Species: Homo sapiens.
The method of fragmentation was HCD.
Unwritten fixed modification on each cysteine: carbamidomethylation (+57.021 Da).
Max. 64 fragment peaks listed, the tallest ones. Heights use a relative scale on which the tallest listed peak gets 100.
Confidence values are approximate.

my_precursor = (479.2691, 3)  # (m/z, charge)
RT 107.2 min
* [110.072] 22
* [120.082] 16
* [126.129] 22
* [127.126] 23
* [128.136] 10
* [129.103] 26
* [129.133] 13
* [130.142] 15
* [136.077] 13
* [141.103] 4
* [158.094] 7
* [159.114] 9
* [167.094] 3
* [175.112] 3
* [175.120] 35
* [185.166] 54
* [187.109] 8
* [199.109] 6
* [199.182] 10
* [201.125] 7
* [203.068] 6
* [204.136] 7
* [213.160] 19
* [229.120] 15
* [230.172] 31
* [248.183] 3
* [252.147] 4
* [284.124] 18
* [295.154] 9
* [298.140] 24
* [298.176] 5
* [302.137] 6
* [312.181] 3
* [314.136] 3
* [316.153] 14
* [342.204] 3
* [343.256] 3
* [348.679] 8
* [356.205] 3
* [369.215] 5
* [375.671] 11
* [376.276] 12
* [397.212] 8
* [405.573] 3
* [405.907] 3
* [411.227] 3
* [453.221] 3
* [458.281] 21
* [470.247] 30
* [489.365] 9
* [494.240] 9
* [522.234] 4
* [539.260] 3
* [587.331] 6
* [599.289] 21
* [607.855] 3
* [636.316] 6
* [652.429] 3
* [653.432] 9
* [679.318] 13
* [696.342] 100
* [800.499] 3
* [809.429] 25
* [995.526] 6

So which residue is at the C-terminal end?
Arginine (R)

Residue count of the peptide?
It has 13 residues.

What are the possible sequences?
VLLDSVLPESAHR 0.99

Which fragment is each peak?
y6	696.342
a2	185.166
y1	175.120
y4	470.247
y7	809.429
Imm-H	110.072
y5	599.289
b2	213.160
int DSV-H2O	284.124
int LD	229.120
y6-NH3	679.318
int SV-CO	159.114
y2-NH3	295.154
y6²⁺	348.679
int SV	187.109
y1-NH3	158.094
int LD-CO	201.125
int DS	203.068
int DSV	302.137
y9	995.526
int PESAH	522.234
int PES	314.136
y4-NH3	453.221
y2	312.181
int LLD	342.204

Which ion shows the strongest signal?
The peak at m/z 696.342 is y6: the last 6 residues (PESAHR), charge 1+.

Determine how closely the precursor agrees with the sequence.
Taking 479.2683 as the calculated m/z, the error equals +1.7 ppm.

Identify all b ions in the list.
b2.